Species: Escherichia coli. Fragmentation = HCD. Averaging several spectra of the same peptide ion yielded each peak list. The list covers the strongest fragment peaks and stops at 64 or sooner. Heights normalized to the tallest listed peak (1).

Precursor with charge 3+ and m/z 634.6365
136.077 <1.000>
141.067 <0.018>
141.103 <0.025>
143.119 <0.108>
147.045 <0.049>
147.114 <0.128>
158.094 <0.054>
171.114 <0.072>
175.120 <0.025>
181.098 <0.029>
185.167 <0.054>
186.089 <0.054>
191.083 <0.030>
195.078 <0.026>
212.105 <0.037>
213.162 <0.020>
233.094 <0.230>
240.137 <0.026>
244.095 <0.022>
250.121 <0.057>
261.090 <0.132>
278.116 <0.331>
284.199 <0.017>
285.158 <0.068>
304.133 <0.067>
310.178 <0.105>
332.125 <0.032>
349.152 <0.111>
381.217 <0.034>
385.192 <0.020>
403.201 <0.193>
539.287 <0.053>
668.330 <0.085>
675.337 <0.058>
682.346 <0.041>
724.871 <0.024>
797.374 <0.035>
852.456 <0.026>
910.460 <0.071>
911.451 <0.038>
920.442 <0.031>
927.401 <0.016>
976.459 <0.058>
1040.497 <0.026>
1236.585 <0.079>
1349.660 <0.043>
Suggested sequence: YNAVIDQM[Carbamidomethyl]LEEGTAYK [good]; or YNAVID[Carbamidomethyl]QMLEEGTAYK [speculative]
The site of the modification is ambiguous.
Chemical formula: C83H128N20O29S; Calculated monoisotopic mass: 1900.8877 Da; Cleavages seen: 9 of 15; Protein: Glutamate--tRNA ligase (gltX, P04805); Residues: 82-97
Identified fragments (top candidate):
136.077 <1.000> <Y immonium>
141.067 <0.018> <?>
141.103 <0.025> <?>
143.119 <0.108> <internal AV-28>
147.045 <0.049> <?>
147.114 <0.128> <y1>
158.094 <0.054> <internal NA-28>
171.114 <0.072> <internal AV>
175.120 <0.025> <?>
181.098 <0.029> <?>
185.167 <0.054> <internal VI-28>
186.089 <0.054> <internal NA>
191.083 <0.030> <?>
195.078 <0.026> <?>
212.105 <0.037> <?>
213.162 <0.020> <internal VI>
233.094 <0.230> <?>
240.137 <0.026> <?>
244.095 <0.022> <internal DQ>
250.121 <0.057> <a2>
261.090 <0.132> <b2-17>
278.116 <0.331> <b2>
284.199 <0.017> <internal AVI>
285.158 <0.068> <internal NAV>
304.133 <0.067> <?>
310.178 <0.105> <y2>
332.125 <0.032> <b3-17>
349.152 <0.111> <b3>
381.217 <0.034> <y3>
385.192 <0.020> <?>
403.201 <0.193> <?>
539.287 <0.053> <y5>
668.330 <0.085> <y6>
675.337 <0.058> <?>
682.346 <0.041> <?>
724.871 <0.024> <?>
797.374 <0.035> <y7>
852.456 <0.026> <?>
910.460 <0.071> <y8>
911.451 <0.038> <y8 13C>
920.442 <0.031> <?>
927.401 <0.016> <?>
976.459 <0.058> <?>
1040.497 <0.026> <?>
1236.585 <0.079> <?>
1349.660 <0.043> <?>